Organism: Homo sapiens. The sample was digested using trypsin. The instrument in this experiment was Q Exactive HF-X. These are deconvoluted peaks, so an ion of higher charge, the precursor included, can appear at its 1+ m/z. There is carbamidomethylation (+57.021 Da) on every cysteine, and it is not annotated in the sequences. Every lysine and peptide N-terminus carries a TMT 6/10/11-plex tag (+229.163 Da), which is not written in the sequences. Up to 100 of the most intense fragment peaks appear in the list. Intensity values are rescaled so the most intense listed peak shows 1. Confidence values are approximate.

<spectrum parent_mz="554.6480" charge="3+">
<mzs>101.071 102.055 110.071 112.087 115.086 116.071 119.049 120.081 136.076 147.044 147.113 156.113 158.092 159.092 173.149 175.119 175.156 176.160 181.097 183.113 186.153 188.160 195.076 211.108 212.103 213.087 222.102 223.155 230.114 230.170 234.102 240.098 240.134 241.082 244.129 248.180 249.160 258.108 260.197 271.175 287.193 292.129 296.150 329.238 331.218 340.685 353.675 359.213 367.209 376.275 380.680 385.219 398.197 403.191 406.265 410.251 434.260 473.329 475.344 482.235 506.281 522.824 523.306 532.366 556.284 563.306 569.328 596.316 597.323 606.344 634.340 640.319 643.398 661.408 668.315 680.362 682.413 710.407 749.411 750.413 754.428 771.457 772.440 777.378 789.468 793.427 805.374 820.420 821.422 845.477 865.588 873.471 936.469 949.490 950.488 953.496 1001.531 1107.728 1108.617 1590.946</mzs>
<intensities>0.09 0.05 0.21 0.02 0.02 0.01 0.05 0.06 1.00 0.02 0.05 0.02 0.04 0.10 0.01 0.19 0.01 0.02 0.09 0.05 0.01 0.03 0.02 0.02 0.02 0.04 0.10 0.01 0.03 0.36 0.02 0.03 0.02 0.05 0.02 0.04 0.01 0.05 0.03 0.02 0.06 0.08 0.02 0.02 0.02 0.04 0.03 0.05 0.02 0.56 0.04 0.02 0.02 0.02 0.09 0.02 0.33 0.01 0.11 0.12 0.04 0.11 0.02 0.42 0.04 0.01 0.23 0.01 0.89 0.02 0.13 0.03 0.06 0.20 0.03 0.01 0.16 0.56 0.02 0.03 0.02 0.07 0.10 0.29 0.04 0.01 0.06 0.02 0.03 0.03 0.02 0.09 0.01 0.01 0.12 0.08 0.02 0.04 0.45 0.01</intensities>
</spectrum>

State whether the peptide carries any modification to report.
No, there is none to report.

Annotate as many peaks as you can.
y1 +K = 376.28, y2 +V = 475.34, y3 +G = 532.37, y4 +E = 661.41, y5 +Q = 789.47, b1 +G = 287.19, b2 +F = 434.26, b3 +Y = 597.32, b4 +I = 710.41, b5 +Y = 873.47, b6 +Q = 1001.53, y4-H2O = 643.40, y5-H2O = 771.46, y5-NH3 = 772.44, a2 = 406.27, a3 = 569.33, a4 = 682.41, a5 = 845.48, internal QE-CO = 230.11, internal QE-H2O = 240.10, internal QE = 258.11, internal YQ = 292.13, Imm-Q = 101.07, Imm-E = 102.06, Imm-F = 120.08, Imm-Y = 136.08, whole tag = 230.17

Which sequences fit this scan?
GFYIYQEGVK
Estimated confidence: almost certain

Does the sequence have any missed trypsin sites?
No site was missed.

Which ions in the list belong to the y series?
y1, y2, y3, y4 and y5.

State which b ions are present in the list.
b1, b2, b3, b4, b5 and b6.

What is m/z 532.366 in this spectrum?
Ion: y3. m/z: 532.366. Corresponds to the last 3 residues (GVK), charge 1+.